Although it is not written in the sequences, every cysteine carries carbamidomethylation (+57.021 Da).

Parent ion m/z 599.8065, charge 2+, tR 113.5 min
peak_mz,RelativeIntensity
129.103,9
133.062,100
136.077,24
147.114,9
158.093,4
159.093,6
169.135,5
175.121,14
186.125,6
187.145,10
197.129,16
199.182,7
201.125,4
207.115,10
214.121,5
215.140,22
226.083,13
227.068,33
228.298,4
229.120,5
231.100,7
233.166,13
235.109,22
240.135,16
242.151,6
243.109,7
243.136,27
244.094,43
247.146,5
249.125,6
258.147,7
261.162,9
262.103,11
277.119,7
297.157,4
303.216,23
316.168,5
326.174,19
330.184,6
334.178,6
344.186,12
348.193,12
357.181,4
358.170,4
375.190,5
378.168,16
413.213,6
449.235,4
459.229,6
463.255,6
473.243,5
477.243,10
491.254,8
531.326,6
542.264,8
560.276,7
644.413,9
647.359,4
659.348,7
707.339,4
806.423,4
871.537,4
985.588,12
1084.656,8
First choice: LTEFVSFLEN [99%]
PTMs: none
Elemental formula: C56H83N11O18
Calculated mass: 1197.5918 Da
Explained intensity: 44%
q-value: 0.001
Precursor neutral mass: 1197.598 Da
Residues the ladder does not order: L1-T2, V5-F7
Assigned peaks: 133.06 = y1, 187.15 = a2, 197.13 = b2-18, 215.14 = b2, 244.09 = y2-18, 262.10 = y2, 316.17 = FVS-18 internal, 326.17 = b3-18, 330.18 = SFL-18 internal, 334.18 = FVS internal, 344.19 = b3, 348.19 = SFL internal, 357.18 = y3-18, 375.19 = y3, 378.17 = TEF internal, 463.26 = a4, 473.24 = b4-18, 491.25 = b4, 659.35 = b6-18, 806.42 = b7-18
Likely also present: GSIIQNVVNNLIIDKR, charge 3, m/z 599.35; its peaks: 175.12 = y1, 258.15 = b3, 303.22 = y2, 531.33 = y4, 644.41 = y5, 871.54 = y7, 985.59 = y8, 1084.66 = y9

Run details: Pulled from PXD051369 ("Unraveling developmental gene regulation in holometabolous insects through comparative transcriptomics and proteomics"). The specimen is from Bombyx mori. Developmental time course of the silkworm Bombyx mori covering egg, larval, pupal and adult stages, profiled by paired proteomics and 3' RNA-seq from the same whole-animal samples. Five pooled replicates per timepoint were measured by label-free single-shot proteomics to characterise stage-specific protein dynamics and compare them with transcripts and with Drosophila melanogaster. The sample: material: whole animal; time: egg, freshly laid (white); stage: egg. For digestion, trypsin was used. The peptide ions were fragmented by HCD; the mass spectrometer was Orbitrap Exploris 480.